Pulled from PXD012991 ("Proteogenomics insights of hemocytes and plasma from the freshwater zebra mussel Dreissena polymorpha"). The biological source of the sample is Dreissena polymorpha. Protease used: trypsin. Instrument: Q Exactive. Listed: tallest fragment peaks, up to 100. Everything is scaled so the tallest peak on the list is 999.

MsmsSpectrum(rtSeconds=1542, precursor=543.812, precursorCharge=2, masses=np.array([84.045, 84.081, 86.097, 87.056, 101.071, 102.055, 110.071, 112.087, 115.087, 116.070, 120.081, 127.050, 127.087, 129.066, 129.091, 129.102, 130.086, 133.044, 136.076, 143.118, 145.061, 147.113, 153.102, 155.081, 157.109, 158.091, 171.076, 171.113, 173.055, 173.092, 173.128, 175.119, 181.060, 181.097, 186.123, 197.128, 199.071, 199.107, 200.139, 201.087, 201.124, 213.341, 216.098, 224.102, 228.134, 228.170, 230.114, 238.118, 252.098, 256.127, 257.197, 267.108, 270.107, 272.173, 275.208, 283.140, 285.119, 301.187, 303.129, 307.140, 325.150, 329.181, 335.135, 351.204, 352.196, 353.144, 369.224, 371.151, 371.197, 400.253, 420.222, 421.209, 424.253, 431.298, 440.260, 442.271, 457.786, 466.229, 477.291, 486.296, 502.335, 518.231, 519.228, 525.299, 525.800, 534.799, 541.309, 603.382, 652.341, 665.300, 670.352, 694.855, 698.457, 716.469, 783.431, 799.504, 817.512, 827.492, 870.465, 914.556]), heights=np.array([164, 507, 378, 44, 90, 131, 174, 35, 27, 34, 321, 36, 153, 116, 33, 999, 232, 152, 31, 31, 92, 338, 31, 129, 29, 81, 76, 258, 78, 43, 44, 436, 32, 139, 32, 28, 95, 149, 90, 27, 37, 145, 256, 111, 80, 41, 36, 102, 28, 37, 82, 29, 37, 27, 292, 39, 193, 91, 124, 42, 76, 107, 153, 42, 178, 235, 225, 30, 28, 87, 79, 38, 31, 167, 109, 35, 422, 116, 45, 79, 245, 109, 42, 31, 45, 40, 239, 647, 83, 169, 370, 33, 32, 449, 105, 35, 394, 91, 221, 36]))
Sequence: DGPTLTAGVKK
Conf.: 99%
Competing matches: none found
PTMs: none | Theoretical neutral mass: 1085.6081 Da | Matched intensity: 48% | Bond coverage: 9 of 10 | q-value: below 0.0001
Ion assignments: imm K-NH3 = 84.081 | imm L/I = 86.097 | y1-H2O = 129.102 | y1-NH3 = 130.086 | a2 = 145.061 | y1 = 147.113 | b2 = 173.055 | internal AGV = 228.134 | internal TAG = 230.114 | internal GPT-H2O = 238.118 | b3-H2O = 252.098 | internal GPT = 256.127 | y2-H2O = 257.197 | b3 = 270.107 | y2 = 275.208 | internal TAGV = 329.181 | b4-H2O = 353.144 | b4 = 371.151 | y8-H2O++ = 400.253 | y4 = 431.298 | y9++ = 457.786 | b5-H2O = 466.229 | y10-H2O++ = 477.291 | y10++ = 486.296 | y5 = 502.335 | precursor-H2O++ = 534.799 | y6 = 603.382 | y7-H2O = 698.457 | y7 = 716.469 | y8-H2O = 799.504 | y8 = 817.512 | y9 = 914.556
Further peaks fit a co-eluting peptide: TNSIETAPPR (2+), giving y1 = 175.119 | b2 = 216.098 | y2 = 272.173 | b3 = 303.129 | y3 = 369.224 | y4 = 440.260 | y5 = 541.309 | y6 = 670.352 | y7 = 783.431 | y8 = 870.465